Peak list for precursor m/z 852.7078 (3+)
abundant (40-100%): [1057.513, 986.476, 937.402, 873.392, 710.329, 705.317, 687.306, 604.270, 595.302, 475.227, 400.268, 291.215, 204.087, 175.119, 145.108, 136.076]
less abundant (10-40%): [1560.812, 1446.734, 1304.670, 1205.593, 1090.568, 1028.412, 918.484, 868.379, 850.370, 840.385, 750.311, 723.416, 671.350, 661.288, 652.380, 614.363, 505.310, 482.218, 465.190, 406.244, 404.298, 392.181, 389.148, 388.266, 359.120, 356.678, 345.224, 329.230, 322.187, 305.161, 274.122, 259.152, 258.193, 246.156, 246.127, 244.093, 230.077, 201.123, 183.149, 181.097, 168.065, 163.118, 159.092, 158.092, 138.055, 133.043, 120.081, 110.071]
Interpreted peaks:
120.081: imm. F
133.043: imm. C(cam)
136.076: imm. Y
145.108: intact tag
158.092: y1-NH3+
175.119: y1+
230.077: int(DN)
244.093: int(NE)
246.127: int(C[+57.0215]I-CO)
259.152: b1+
274.122: int(C[+57.0215]I)
305.161: y2-NH3+
322.187: y2+
359.120: int(DNE)
389.148: int(C[+57.0215]ID)
392.181: int(LYD)
465.190: y3-NH3+
475.227: b3+
482.218: y3+
595.302: y4+
604.270: b4+
687.306: b5-H2O+
705.317: b5+
710.329: y5+
840.385: a6+
850.370: b6-H2O+
868.379: b6+
873.392: y6+
986.476: y7+
1028.412: b7+
1057.513: y8+
Top hit: [+144.1021]-NTDETYC[+57.0215]IDNEALYDIC[+57.0215]FR - 99%
PTMs: an iTRAQ 4-plex tag on the N-terminus, carbamidomethylation on C7 and carbamidomethylation on C17; Elemental formula: C106[13C]3H162N27[15N]O39S2; Theoretical neutral mass: 2555.1066 Da; Precursor error: -2.0 ppm; Matched intensity: 62%; Observed mass: 2555.102 Da; Cleavage: one end was not made by the enzyme

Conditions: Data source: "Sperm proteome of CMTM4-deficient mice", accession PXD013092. Sample source (organism): Mus musculus. The peptides come from proteins digested with trypsin. Spectrometer: Q Exactive.